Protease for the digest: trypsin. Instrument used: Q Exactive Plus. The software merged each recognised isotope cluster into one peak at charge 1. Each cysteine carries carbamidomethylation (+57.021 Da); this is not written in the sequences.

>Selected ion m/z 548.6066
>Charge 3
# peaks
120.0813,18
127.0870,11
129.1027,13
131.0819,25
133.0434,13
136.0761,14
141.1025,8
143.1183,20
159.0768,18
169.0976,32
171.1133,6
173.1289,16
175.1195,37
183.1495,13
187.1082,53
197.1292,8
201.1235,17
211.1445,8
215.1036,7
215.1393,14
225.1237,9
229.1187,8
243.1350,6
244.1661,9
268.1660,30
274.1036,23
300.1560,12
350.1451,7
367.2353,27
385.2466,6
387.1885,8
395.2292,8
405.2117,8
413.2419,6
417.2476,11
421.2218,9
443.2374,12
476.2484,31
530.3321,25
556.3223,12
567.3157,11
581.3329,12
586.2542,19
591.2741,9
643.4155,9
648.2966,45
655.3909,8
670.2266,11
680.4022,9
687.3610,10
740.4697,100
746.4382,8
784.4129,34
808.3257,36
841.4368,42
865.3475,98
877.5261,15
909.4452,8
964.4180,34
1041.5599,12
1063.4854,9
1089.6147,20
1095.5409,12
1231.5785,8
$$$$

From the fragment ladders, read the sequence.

For the precursor at m/z 548.6066 in charge state 3+, the neutral mass is 1642.798 Da.

y series from the C-terminal end, starting value H2O + H+ (19.018):
y1 175.1195: +156.1017 = R
y3 405.2117: +230.0922 = possibly E + T, or M + V
y4 476.2484: +71.0367 = A
y5 591.2741: +115.0257 = D
y6 648.2966: +57.0225 = G
y7 808.3257: +160.0291 = C(+57.02)
y8 865.3475: +57.0218 = G
y9 964.4180: +99.0705 = V
y10 1063.4854: +99.0674 = V
y12 1231.5785: +168.0931 = possibly A + P
MH+ minus the last y ion: 412.23 = a stretch of undetermined residues

With a proton (1.007) as the starting point, the b ladder from the N-terminus reads:
b2 243.1350: +242.1277 = possibly E + L/I, or K + N
b3 300.1560: +57.0210 = G
b4 413.2419: +113.0859 = L/I
b6 581.3329: +168.0910 = possibly A + P
b7 680.4022: +99.0693 = V

Reading, N- to C-terminus: [242.1277]GL[168.0910]VVGCGDA[230.0922]R (unresolved stretches are given as masses). Any L could be I.

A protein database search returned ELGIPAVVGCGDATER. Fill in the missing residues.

242.1277: EL, 242.127 by calculation
168.0910: PA, 168.090 by calculation
230.0922: TE, 230.090 by calculation
The peptide's calculated mass is 1642.798 Da.

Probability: 0.99
Peak annotations: y8 = 865.3475; y6 = 648.2966; y1 = 175.1195; y7 = 808.3257; y9 = 964.4180; y4 = 476.2484; GIP internal = 268.1660; PAVV internal = 367.2353; a2 = 215.1393; immonium C(cam) = 133.0434; b3 = 300.1560; b6 = 581.3329; b7 = 680.4022; y5 = 591.2741; y10 = 1063.4854; b2-H2O = 225.1237; y12 = 1231.5785; b4-H2O = 395.2292; y3 = 405.2117; b4 = 413.2419; b2 = 243.1350; a4 = 385.2466